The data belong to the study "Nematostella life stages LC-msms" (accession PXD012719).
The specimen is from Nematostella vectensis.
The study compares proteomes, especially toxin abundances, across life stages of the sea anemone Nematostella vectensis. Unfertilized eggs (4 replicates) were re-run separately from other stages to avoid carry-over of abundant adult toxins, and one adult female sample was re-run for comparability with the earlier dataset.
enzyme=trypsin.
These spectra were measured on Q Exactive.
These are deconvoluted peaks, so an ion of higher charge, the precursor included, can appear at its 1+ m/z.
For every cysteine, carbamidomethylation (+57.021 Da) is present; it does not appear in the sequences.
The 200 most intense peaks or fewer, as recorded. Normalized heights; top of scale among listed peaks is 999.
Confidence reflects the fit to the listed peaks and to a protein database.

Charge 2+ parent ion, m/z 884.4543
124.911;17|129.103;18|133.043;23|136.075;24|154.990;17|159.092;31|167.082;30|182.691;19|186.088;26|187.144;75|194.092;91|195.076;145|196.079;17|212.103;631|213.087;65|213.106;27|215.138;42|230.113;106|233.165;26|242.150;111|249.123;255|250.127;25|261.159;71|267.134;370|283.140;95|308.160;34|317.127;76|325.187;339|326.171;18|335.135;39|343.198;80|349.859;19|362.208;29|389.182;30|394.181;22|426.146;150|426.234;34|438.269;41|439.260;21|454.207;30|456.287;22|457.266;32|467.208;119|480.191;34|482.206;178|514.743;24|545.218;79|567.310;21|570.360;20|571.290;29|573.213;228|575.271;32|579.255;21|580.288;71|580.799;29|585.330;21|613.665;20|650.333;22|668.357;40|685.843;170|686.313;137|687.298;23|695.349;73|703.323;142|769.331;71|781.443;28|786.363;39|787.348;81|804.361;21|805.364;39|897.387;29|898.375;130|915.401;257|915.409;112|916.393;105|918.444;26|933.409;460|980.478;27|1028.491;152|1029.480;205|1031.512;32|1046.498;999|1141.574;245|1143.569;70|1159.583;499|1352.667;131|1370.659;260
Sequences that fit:
* QGPCFLTELIQTIFT (0.99)
Mods: only the fixed ones; Elemental formula: C81H126N18O24S; Calculated monoisotopic mass: 1766.8913 Da; Precursor mass error: +1.5 ppm; Matched intensity: 66%; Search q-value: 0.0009; Species: Nematostella vectensis
Assigned peaks: {"133.043": "imm. C(cam)", "186.088": "b2", "187.144": "int. LT-CO", "212.103": "int. QT-H2O", "213.106": "int. QT-H2O isotope", "215.138": "int. LT", "230.113": "int. QT", "233.165": "int. FL-CO", "242.150": "int. IQ", "249.123": "y2-H2O", "250.127": "y2-H2O isotope", "261.159": "int. FL", "267.134": "y2", "283.140": "b3", "325.187": "int. IQT-H2O", "343.198": "int. IQT", "362.208": "y3-H2O", "426.146": "b4-NH3", "457.266": "int. LTEL", "573.213": "b5-NH3", "703.323": "b6", "786.363": "b7-H2O", "787.348": "b7-NH3", "915.401": "b8-H2O", "916.393": "b8-NH3", "933.409": "b8", "1028.491": "b9-H2O", "1029.480": "b9-NH3", "1046.498": "b9", "1141.574": "b10-H2O", "1159.583": "b10"}